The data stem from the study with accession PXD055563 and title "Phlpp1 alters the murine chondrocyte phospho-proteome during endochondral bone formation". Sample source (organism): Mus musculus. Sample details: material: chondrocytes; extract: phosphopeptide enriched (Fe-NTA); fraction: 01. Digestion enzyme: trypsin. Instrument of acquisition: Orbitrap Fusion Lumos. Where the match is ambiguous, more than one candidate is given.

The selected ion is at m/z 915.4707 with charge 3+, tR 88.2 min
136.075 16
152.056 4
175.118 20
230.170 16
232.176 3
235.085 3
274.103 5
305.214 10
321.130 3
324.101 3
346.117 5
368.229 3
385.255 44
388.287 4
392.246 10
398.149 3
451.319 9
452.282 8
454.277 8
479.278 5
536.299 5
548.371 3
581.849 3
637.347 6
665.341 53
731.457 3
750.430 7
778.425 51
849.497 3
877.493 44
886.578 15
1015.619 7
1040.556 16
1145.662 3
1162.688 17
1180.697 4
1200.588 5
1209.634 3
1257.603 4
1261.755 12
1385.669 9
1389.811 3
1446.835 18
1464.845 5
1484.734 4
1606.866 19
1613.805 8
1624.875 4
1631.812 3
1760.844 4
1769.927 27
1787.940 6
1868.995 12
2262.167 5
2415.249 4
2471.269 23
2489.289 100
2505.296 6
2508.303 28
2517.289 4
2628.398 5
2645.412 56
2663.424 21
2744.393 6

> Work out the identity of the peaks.
175.12 y1 +R; 385.26 y3 +PL; 392.25 b1 +(tmtpro)-S; 479.28 b2 +S; 536.30 b3 +G; 665.34 b4 +E; 778.43 b5 +I; 877.49 b6 +V; 1040.56 b7 +Y; 1200.59 b8 +C(cam); 1257.60 b9 +G; 1385.67 b10 +Q; 1484.73 b11 +V; 1631.81 b12 +F; 1760.84 b13 +E; 368.23 y3-NH3; 454.28 y4-H3PO4; 886.58 y5-H3PO4; 1015.62 y6-H3PO4; 1162.69 y7-H3PO4; 581.85 y7-H3PO4^2; 1261.76 y8-H3PO4; 1389.81 y9-H3PO4; 1446.84 y10-H3PO4; 1606.87 y11-H3PO4; 1769.93 y12-H3PO4; 1869.00 y13-H3PO4; 1613.81 b12-H2O; 2262.17 b15-H3PO4; 637.35 a4; 750.43 a5; 849.50 a6; 2744.39 precursor; 274.10 int SGE; 324.10 int YC(cam); 346.12 int C(cam)GQ; 136.08 Y immonium; 305.21 tag ion

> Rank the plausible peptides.
1) (tmtpro)-SSGEIVYC(cam)GQVFEK(tmtpro)S(ph)PLR, probability 0.99

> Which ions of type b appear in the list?
b1, b2, b3, b4, b5, b6, b7, b8, b9, b10, b11, b12 and b13.

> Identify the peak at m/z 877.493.
m/z 877.493 is assigned as b6, that is, the first 6 residues (SSGEIV), charge 1+.